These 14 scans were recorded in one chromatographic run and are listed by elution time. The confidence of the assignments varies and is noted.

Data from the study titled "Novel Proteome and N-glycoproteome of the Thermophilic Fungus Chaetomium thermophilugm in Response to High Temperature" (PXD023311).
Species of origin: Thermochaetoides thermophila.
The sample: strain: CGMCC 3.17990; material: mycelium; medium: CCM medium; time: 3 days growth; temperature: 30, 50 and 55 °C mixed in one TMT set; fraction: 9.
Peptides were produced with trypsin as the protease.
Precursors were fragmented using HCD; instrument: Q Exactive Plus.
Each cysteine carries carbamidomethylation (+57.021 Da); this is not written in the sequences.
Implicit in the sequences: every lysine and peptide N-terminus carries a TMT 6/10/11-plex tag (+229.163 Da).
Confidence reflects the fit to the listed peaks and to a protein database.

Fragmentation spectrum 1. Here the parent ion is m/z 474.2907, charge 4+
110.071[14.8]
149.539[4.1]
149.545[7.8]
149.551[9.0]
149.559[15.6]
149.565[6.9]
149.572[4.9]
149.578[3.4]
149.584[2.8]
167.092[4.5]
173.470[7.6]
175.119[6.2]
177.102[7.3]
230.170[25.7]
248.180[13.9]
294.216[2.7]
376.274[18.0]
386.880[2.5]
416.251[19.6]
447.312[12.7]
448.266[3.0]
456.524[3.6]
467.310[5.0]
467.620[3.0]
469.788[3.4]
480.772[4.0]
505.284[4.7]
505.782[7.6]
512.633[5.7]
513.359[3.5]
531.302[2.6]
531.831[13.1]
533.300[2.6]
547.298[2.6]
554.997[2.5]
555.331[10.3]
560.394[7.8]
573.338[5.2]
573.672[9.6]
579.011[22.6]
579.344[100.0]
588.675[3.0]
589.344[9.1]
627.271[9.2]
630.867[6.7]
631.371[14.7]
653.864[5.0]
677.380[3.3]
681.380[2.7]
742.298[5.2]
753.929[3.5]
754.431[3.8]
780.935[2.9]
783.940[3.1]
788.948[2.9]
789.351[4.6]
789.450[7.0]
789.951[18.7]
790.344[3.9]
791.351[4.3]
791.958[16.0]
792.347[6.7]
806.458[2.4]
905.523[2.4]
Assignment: KEDEAKEK isolated at M+1
Posterior probability: 75%
Peaks accounted for: intact tag (230.170); b1++ (294.216); y1 (376.274); b3++ (416.251); y4++ (467.310); prec-NH3++++ (469.788); b4++ (480.772); y5++ (531.831); y6++ (589.344); y7++ (653.864)

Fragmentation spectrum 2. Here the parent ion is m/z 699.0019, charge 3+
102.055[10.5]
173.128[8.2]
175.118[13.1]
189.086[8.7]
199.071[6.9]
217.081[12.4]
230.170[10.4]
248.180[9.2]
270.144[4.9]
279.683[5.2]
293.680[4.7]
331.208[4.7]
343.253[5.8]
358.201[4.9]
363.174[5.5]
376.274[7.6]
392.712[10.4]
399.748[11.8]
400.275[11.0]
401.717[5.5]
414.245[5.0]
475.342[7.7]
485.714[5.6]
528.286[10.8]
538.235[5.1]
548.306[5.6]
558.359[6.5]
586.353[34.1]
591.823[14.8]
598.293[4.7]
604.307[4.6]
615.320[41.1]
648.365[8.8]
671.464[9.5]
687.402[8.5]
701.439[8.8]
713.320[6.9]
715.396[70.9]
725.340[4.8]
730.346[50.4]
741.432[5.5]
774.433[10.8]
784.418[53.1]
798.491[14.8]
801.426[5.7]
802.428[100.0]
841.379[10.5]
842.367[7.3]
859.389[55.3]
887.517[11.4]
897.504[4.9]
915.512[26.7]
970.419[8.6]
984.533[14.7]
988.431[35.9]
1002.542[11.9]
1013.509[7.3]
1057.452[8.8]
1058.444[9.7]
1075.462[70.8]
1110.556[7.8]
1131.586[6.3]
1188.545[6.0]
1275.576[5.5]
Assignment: unassigned

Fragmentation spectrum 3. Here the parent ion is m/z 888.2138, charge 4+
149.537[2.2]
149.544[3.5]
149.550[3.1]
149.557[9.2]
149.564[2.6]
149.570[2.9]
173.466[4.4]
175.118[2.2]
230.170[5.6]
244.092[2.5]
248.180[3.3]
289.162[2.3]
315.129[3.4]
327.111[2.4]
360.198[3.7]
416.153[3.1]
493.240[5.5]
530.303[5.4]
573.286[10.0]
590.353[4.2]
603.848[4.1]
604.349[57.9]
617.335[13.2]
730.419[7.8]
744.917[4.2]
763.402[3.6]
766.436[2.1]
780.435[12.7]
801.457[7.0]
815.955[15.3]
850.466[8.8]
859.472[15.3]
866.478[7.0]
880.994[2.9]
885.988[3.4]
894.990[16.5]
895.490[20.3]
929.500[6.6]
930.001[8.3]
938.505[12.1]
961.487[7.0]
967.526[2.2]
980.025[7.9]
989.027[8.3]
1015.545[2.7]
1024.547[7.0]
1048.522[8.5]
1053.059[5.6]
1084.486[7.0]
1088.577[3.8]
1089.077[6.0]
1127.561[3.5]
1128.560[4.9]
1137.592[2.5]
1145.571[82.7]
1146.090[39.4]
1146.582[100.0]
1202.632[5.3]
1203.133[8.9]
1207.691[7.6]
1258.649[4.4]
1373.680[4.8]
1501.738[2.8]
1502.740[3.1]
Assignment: TTTTESKPPSAASASTAGADIPSCALSGLANR isolated at M+1
Posterior probability: 99%
Monoisotopic mass: 3547.8194 Da
Peaks accounted for: y1 (175.118); intact tag (230.170); int. GAD (244.092); y2 (289.162); int. AGAD (315.129); y3 (360.198); y5 (530.303); y11++ (573.286); b7++ (604.349); y6 (617.335); y7 (730.419); b10++ (744.917); b5 (763.402); b11++ (780.435); y8 (801.457); b12++ (815.955); b13-H2O++ (850.466); b13++ (859.472); b14-H2O++ (885.988); b14++ (894.990); b14++ isotope (895.490); b15++ (938.505); y9 (961.487); b16-H2O++ (980.025); b16++ (989.027); b17-H2O++ (1015.545); b17++ (1024.547); y10 (1048.522); b18++ (1053.059); b19++ (1088.577); b19++ isotope (1089.077); y11-H2O (1127.561); y11-H2O isotope (1128.560); y11 (1145.571); b20++ (1146.090); b20++ isotope (1146.582); b21++ (1202.632); b21++ isotope (1203.133); b7 (1207.691); y12 (1258.649); y13 (1373.680); y15 (1501.738); y15 isotope (1502.740)

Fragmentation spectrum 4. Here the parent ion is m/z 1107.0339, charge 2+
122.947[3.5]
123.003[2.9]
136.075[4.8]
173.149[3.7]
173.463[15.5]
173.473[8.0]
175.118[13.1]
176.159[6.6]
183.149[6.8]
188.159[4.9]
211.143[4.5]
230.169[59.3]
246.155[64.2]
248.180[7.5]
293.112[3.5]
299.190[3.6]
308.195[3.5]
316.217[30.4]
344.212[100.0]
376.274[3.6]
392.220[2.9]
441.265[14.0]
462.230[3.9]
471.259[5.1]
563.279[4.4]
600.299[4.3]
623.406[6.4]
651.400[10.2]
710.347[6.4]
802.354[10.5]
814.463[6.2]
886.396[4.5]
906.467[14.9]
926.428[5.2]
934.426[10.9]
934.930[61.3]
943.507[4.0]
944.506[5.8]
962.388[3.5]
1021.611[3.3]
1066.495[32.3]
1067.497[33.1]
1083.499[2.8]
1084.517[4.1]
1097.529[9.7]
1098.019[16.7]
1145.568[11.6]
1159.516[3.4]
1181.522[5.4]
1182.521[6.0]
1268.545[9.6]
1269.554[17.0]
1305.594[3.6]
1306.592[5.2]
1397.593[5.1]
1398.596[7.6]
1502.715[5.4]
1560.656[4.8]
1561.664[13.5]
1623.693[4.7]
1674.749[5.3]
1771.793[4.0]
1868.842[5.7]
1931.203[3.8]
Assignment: NPPIYESDCPVFTTDAR isolated at M+2
Posterior probability: 99%
Monoisotopic mass: 2210.0517 Da
Peaks accounted for: imm Y (136.075); y1 (175.118); int. PI-CO (183.149); int. PI (211.143); intact tag (230.169); y2 (246.155); int. YE (293.112); int. PPI (308.195); a1 (316.217); b1 (344.212); b2 (441.265); y4 (462.230); int. PPIY (471.259); y5 (563.279); int. PPIYE (600.299); a4 (623.406); b4 (651.400); y6 (710.347); b5 (814.463); y8 (906.467); y16++ (934.426); y16++ isotope (934.930); b6 (943.507); b6 isotope (944.506); y9 (1066.495); y9 isotope (1067.497); b8 (1145.568); y10 (1181.522); y10 isotope (1182.521); y11 (1268.545); y11 isotope (1269.554); b9 (1305.594); b9 isotope (1306.592); y12 (1397.593); y12 isotope (1398.596); y13 (1560.656); y13 isotope (1561.664)

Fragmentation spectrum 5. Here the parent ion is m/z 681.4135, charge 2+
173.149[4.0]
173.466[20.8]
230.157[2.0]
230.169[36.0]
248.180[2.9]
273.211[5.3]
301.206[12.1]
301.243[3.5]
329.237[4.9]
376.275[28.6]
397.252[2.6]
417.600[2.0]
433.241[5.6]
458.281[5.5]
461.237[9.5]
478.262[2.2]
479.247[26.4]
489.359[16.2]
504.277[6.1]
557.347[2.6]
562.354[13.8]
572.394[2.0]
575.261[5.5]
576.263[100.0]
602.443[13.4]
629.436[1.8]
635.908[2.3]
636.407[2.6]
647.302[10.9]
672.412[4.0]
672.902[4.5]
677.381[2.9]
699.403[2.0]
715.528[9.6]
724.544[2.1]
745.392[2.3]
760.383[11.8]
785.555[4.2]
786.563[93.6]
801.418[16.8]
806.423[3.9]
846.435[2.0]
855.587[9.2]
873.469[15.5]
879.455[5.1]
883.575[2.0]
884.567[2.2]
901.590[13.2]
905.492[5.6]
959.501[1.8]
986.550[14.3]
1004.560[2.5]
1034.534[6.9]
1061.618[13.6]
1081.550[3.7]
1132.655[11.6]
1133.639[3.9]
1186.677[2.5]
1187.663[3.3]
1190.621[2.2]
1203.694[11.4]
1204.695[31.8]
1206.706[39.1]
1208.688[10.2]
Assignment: ACN(+0.98)ALLLK
Posterior probability: 99%
Monoisotopic mass: 1360.8154 Da; Error: -2.2 ppm
Peaks accounted for: intact tag (230.169); a1 (273.211); b1 (301.206); y1 (376.275); a2 (433.241); b2 (461.237); y2 (489.359); b3 (576.263); y3 (602.443); b4 (647.302); prec-H2O++ (672.412); prec-NH3++ (672.902); y4 (715.528); b5 (760.383); y5 (786.563); b6 (873.469); y6-NH3 (884.567); y6 (901.590); b7 (986.550); y7 (1061.618)

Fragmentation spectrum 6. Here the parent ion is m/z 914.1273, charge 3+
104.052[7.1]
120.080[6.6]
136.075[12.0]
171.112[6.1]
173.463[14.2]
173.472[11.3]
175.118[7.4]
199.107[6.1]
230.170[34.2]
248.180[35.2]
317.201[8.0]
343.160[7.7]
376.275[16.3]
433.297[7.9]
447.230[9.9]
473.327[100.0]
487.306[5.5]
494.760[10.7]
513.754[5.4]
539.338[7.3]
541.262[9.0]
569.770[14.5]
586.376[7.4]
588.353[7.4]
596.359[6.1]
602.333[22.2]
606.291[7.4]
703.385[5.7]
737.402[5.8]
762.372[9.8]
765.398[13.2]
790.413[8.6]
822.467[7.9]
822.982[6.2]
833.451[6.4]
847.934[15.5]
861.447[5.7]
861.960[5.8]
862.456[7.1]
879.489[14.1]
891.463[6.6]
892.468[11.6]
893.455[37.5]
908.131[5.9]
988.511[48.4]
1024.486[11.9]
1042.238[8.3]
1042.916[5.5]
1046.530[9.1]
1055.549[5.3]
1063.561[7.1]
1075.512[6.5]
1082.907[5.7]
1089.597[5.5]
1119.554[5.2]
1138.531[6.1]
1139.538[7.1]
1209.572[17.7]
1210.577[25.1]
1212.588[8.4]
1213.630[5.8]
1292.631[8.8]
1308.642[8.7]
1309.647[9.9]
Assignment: ESGVYQMGGAVLNDVPTSDDPK isolated at M+3
Posterior probability: 50%
Alternative assignments: ESGVYQMGGAVLN(+0.98)DVPTSDDPK isolated at M+2, probability 45%
Deamidation and a 13C precursor both add about 1 Da.
Peaks accounted for (first sequence): imm M (104.052); imm Y (136.075); int. AV (171.112); int. PT (199.107); intact tag (230.170); int. LND (343.160); y1 (376.275); y2 (473.327); y7++ (494.760); y3 (588.353); b4 (602.333); y4 (703.385); a5 (737.402); b5 (765.398); y5 (790.413); y6 (891.463); y6 isotope (892.468); b6 (893.455); y7 (988.511); b7 (1024.486); b9 (1138.531); b9 isotope (1139.538); b10 (1209.572); b10 isotope (1210.577); b11 (1308.642); b11 isotope (1309.647)

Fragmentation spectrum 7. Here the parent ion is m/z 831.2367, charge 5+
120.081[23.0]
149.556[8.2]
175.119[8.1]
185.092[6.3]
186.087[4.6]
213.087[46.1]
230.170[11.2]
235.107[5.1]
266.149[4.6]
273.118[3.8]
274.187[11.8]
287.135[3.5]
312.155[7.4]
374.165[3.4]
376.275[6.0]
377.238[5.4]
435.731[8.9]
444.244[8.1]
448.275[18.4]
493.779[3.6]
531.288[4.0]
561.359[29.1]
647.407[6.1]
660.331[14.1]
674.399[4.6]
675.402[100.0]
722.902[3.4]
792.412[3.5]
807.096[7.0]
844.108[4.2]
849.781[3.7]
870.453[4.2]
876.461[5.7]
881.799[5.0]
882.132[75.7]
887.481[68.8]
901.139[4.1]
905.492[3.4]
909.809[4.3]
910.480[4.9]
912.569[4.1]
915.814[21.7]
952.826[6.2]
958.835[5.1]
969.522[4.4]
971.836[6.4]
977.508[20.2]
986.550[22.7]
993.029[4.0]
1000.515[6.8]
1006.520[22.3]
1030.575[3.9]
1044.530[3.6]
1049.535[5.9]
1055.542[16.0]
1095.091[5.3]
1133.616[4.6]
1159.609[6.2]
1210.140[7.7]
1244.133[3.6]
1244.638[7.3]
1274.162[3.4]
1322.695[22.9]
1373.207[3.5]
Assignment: FALNPDVFSGQTPQTEEEKEQLAKDEQEVR isolated at M+2
Posterior probability: 98%
Monoisotopic mass: 4149.1475 Da
Peaks accounted for: imm F (120.081); y1 (175.119); int. PD-CO (185.092); int. GQ (186.087); int. PD (213.087); intact tag (230.170); int. FS (235.107); y4++ (266.149); int. SGQ (273.118); y2 (274.187); int. GQT (287.135); int. PDV (312.155); int. SGQT (374.165); b1 (377.238); b2 (448.275); y4 (531.288); b3 (561.359); a4 (647.407); y5 (660.331); b4 (675.402); y10++ (722.902); y16+++ (807.096); y17+++ (849.781); b6-NH3 (870.453); y18+++ (882.132); b6 (887.481); y19+++ (915.814); b7-NH3 (969.522); y21+++ (977.508); b7 (986.550); y22+++ (1006.520); y13++ (1030.575); y23+++ (1055.542); y14++ (1095.091); b8 (1133.616); y15++ (1159.609); y16++ (1210.140); y17++ (1274.162); y18++ (1322.695); y19++ (1373.207)

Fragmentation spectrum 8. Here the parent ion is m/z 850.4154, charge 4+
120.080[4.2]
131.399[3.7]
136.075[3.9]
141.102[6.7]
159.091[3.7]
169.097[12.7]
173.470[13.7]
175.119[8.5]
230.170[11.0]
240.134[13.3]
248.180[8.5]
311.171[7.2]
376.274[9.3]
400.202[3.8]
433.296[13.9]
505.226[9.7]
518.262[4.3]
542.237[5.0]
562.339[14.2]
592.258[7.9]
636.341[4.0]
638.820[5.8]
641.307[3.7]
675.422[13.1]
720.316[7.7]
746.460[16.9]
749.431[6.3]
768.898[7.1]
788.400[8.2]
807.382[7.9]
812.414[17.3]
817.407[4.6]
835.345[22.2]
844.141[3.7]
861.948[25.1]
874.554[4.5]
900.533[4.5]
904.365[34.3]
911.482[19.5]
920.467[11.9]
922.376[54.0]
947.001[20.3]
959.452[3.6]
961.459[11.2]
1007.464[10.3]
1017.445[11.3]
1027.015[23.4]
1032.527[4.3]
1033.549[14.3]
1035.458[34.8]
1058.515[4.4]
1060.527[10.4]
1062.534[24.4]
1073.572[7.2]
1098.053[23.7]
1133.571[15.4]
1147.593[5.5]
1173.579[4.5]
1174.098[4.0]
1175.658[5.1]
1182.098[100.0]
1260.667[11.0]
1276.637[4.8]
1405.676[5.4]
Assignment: CDSQDSIPAAACAVVSSGYRPNVFEQAIR isolated at M+1
Posterior probability: 99%
Monoisotopic mass: 3396.6394 Da
Peaks accounted for: imm F (120.080); imm Y (136.075); int. PA-CO (141.102); int. PA (169.097); y1 (175.119); intact tag (230.170); int. PAA (240.134); int. PNV (311.171); b2 (505.226); int. PAAACA (542.237); b3 (592.258); b4 (720.316); y13++ (768.898); y22+++ (788.400); y14++ (812.414); b5 (835.345); y15++ (861.948); b6-H2O (904.365); y16++ (911.482); b6 (922.376); y17++ (947.001); a7 (1007.464); b7-H2O (1017.445); y18++ (1027.015); b7 (1035.458); y19++ (1062.534); y9 (1073.572); y20++ (1098.053); y21++ (1133.571); y22-NH3++ (1173.579); y22++ (1182.098)

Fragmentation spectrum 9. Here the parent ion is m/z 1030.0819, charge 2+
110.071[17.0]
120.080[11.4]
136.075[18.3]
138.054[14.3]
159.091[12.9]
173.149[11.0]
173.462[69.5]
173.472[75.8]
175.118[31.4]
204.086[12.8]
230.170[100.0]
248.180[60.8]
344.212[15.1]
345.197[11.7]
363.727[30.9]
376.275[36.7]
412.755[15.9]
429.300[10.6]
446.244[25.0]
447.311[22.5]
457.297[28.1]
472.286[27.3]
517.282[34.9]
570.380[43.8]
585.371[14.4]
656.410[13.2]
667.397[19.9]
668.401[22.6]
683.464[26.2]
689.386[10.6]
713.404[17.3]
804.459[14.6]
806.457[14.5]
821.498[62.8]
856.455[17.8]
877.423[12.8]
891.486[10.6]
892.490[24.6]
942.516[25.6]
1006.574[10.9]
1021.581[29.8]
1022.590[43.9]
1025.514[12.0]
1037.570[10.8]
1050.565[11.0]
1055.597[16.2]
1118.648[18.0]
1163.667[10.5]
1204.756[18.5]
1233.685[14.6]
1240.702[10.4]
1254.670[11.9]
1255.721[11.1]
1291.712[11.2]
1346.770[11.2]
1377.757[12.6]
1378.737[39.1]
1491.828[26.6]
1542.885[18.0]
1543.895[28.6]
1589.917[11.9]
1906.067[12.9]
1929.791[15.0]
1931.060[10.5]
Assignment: DTAPVIDLLSHGYAK isolated at M+1
Posterior probability: 99%
Monoisotopic mass: 2057.1563 Da
Peaks accounted for: imm H (110.071); imm Y (136.075); intact tag (230.170); b1 (345.197); y1 (376.275); y2-H2O (429.300); b2 (446.244); y2 (447.311); b3 (517.282); y4 (667.397); y4 isotope (668.401); b5 (713.404); y5 (804.459); y6 (891.486); y6 isotope (892.490)

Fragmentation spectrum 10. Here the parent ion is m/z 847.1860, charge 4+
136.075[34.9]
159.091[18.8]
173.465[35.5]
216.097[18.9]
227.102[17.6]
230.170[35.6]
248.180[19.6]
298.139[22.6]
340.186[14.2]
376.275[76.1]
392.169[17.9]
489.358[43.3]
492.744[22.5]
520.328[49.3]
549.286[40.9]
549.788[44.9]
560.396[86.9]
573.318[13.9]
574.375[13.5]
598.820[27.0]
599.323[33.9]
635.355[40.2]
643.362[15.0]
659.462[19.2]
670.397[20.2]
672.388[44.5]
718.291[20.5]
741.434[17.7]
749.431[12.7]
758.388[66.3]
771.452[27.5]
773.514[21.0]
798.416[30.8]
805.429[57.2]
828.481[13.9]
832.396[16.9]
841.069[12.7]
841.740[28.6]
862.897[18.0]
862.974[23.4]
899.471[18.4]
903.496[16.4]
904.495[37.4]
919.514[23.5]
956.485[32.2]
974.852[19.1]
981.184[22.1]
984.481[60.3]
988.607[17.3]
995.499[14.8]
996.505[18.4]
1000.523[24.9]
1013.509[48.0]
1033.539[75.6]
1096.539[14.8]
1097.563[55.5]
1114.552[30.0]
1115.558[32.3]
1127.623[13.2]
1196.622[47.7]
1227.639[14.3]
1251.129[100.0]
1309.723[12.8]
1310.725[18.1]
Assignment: VDFVDVEYSDENTALPAETASQNVALK isolated at M+2
Posterior probability: 85%
Alternative assignments: VDFVDVEYSDEN(+0.98)TALPAETASQNVALK isolated at M+1, probability 5%
Deamidation and a 13C precursor both add about 1 Da.
Monoisotopic mass: 3382.7186 Da
Peaks accounted for (first sequence): imm Y (136.075); intact tag (230.170); int. PAE (298.139); y1 (376.275); y2 (489.358); y3 (560.396); b3-H2O (573.318); y4 (659.462); b4-H2O (672.388); y5 (773.514); b5 (805.429); b6 (904.495); y7 (988.607); b7 (1033.539)

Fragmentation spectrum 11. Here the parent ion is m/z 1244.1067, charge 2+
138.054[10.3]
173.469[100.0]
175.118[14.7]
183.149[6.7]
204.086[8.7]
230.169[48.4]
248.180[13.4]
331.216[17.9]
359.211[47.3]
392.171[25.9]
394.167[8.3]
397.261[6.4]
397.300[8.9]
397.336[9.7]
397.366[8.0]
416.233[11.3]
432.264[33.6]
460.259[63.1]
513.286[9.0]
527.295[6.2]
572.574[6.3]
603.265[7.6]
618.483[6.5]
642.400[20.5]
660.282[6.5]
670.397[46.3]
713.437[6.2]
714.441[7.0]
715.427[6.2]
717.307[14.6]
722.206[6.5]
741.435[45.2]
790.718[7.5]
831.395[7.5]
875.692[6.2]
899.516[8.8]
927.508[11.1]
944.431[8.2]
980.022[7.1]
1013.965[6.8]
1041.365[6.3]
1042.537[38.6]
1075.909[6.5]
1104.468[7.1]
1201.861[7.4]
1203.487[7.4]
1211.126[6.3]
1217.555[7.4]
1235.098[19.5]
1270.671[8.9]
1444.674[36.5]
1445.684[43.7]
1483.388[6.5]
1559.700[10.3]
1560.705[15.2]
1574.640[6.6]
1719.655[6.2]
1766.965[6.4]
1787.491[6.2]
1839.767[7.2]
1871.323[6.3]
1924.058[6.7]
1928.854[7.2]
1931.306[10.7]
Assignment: ETPIAWN(+0.98)NLLCNIGGPNGCR isolated at M+1
Posterior probability: 90%
Monoisotopic mass: 2485.2045 Da
Peaks accounted for: y1 (175.118); intact tag (230.169); a1 (331.216); b1 (359.211); y3 (392.171); a2 (432.264); b2 (460.259); y5 (603.265); a4 (642.400); y6 (660.282); b4 (670.397); a5 (713.437); a5 isotope (714.441); y7 (717.307); b5 (741.435); a6 (899.516); b6 (927.508); y9 (944.431); y18++ (1013.965); b7 (1042.537); y10 (1104.468); y11 (1217.555); prec-NH3++ (1235.098); y13 (1444.674); y13 isotope (1445.684); y14 (1559.700); y14 isotope (1560.705)

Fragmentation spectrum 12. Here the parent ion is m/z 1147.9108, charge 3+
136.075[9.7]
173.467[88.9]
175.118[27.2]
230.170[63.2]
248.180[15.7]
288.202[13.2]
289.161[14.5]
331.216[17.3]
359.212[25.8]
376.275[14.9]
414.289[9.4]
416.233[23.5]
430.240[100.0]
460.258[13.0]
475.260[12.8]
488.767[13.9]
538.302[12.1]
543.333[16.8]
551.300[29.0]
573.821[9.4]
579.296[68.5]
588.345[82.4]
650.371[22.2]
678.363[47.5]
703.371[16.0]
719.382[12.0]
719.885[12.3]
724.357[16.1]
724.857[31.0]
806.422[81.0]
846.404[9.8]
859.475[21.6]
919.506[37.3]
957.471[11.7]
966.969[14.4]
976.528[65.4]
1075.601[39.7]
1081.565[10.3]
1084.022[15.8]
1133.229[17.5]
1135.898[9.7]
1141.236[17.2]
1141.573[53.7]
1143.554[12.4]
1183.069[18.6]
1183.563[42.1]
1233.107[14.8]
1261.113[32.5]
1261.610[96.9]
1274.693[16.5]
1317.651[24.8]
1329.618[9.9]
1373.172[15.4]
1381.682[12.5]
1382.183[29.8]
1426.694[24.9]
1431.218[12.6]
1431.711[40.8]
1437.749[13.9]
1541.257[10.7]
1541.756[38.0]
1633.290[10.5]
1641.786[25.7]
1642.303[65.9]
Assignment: EGYVQLGVAQYAGALNETWWDRDLSVGGR isolated at M+2
Posterior probability: 95%
Monoisotopic mass: 3438.7160 Da
Peaks accounted for: imm Y (136.075); y1 (175.118); intact tag (230.170); y3 (289.161); a1 (331.216); b1 (359.212); b2 (416.233); y8++ (430.240); y5 (475.260); a3 (551.300); b3 (579.296); y6 (588.345); a4 (650.371); b4 (678.363); y7 (703.371); y12++ (724.357); y12++ isotope (724.857); b5 (806.422); y8 (859.475); b6 (919.506); y9-NH3 (957.471); b7 (976.528); b8 (1075.601); prec-H2O+++ (1141.236); prec-NH3+++ (1141.573); y10-NH3 (1143.554); y21++ (1183.069); y21++ isotope (1183.563); y23++ (1261.113); y23++ isotope (1261.610); b10 (1274.693); y24++ (1317.651); y11-NH3 (1329.618); y25-NH3++ (1373.172); y25++ (1381.682); y25++ isotope (1382.183); b23++ (1426.694); y26++ (1431.218); y26++ isotope (1431.711); b11 (1437.749); y28++ (1541.257); y28++ isotope (1541.756)

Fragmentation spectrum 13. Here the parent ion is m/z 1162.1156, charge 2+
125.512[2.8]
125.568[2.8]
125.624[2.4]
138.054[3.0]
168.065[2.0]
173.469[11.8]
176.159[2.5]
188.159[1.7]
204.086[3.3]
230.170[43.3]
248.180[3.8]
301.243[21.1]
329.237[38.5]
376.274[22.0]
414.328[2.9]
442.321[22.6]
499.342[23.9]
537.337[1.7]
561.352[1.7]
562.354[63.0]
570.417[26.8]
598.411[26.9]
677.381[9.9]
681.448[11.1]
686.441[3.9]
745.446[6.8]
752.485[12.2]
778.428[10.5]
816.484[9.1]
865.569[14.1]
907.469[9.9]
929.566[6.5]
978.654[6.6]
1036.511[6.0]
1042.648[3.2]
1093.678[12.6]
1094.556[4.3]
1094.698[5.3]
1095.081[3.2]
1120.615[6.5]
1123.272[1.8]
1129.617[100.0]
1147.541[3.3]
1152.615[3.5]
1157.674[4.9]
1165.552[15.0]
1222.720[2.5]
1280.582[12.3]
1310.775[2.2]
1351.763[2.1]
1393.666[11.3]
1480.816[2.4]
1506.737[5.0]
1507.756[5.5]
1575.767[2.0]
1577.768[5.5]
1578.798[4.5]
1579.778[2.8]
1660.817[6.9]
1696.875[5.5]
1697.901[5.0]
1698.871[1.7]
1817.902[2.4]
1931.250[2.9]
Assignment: VLGVM(+15.99)ALLDEEETDWK isolated at M+1
Posterior probability: 99%
Monoisotopic mass: 2321.2230 Da
Peaks accounted for: intact tag (230.170); a1 (301.243); b1 (329.237); y1 (376.274); a2 (414.328); b2 (442.321); b3 (499.342); y2 (562.354); a4 (570.417); b4 (598.411); y3 (677.381); b5-CH4SO (681.448); b5 (745.446); b6-CH4SO (752.485); y4 (778.428); b6 (816.484); b7-CH4SO (865.569); y5 (907.469); b7 (929.566); b8-CH4SO (978.654); y6 (1036.511); b8 (1042.648); b9-CH4SO (1093.678); prec-CH4SO++ (1129.617); y7-H2O (1147.541); prec-H2O++ (1152.615); b9 (1157.674); y7 (1165.552); b10-CH4SO (1222.720); y8 (1280.582); b11-CH4SO (1351.763); y9 (1393.666); y10 (1506.737); y12-CH4SO (1660.817); b14-CH4SO (1696.875)

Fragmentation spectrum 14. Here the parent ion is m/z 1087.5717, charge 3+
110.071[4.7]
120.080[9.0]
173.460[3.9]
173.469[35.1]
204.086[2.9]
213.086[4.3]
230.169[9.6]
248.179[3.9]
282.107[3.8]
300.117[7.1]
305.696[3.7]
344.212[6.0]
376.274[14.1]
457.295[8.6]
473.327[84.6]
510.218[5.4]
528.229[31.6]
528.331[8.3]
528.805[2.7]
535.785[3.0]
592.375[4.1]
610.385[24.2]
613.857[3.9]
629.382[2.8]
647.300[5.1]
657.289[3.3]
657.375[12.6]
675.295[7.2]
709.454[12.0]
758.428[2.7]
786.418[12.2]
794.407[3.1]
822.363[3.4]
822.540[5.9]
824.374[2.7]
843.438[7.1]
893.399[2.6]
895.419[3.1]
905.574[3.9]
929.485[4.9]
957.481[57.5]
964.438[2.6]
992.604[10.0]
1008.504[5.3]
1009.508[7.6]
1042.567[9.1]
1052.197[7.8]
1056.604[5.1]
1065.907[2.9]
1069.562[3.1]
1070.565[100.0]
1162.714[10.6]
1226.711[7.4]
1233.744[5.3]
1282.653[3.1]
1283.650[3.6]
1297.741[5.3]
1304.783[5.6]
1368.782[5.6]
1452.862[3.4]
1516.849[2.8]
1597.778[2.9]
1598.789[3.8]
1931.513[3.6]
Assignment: NIAEEGNIPDSLDFFAAGLSM(+15.99)IVHPK isolated at M+1
Posterior probability: 99%
Monoisotopic mass: 3258.7000 Da
Peaks accounted for: imm H (110.071); imm F (120.080); int. PD (213.086); intact tag (230.169); int. PDS-H2O (282.107); int. PDS (300.117); y3++ (305.696); b1 (344.212); y1 (376.274); b2 (457.295); y2 (473.327); int. PDSLD (528.229); b3 (528.331); y7++ (528.805); y3-H2O (592.375); y3 (610.385); y9++ (613.857); a4 (629.382); b4 (657.375); int. PDSLDF (675.295); y4 (709.454); y12++ (758.428); b5 (786.418); y5 (822.540); b6 (843.438); y6-CH4SO (905.574); a7 (929.485); b7 (957.481); y7-CH4SO (992.604); a8 (1042.567); y7 (1056.604); prec-CH4SO+++ (1065.907); b8 (1070.565); y9-CH4SO (1162.714); y9 (1226.711); y10-CH4SO (1233.744); b10 (1282.653); b10 isotope (1283.650); y10 (1297.741); y11-CH4SO (1304.783); y11 (1368.782); b13 (1597.778); b13 isotope (1598.789)